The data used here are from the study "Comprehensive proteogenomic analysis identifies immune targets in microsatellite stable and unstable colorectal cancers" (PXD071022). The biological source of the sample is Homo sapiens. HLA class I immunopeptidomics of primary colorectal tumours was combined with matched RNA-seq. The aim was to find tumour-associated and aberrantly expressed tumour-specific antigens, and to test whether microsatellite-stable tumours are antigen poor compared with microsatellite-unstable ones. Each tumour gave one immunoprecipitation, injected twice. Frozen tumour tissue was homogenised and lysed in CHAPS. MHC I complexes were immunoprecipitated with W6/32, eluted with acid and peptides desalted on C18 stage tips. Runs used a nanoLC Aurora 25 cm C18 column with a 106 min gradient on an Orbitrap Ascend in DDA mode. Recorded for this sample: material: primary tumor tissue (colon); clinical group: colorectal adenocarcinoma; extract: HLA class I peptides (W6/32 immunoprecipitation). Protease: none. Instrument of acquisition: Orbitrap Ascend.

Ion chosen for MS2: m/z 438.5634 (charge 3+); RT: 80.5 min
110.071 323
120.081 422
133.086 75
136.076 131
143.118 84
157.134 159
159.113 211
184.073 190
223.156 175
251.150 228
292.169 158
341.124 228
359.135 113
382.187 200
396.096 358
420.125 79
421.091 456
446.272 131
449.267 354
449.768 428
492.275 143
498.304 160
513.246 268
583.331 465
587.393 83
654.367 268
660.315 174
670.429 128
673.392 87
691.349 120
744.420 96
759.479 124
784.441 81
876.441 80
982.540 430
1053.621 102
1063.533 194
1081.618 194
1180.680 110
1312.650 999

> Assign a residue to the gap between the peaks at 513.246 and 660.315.
The separation is 147.069, consistent with phenylalanine (F) at residue mass 147.068.

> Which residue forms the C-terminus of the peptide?
A, alanine.

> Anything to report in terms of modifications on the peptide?
Nope.

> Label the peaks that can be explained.
m/z 446.272: y4
m/z 583.331: y5 +H
m/z 292.169: y5++
m/z 654.367: y6 +A
m/z 1063.533: y9 +FDF
m/z 251.150: b2 +HL
m/z 513.246: b4 +FD
m/z 660.315: b5 +F
m/z 223.156: a2
m/z 110.071: imm H
m/z 120.081: imm F

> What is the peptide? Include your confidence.
HLFDFAHRLSA
Estimated confidence: 0.99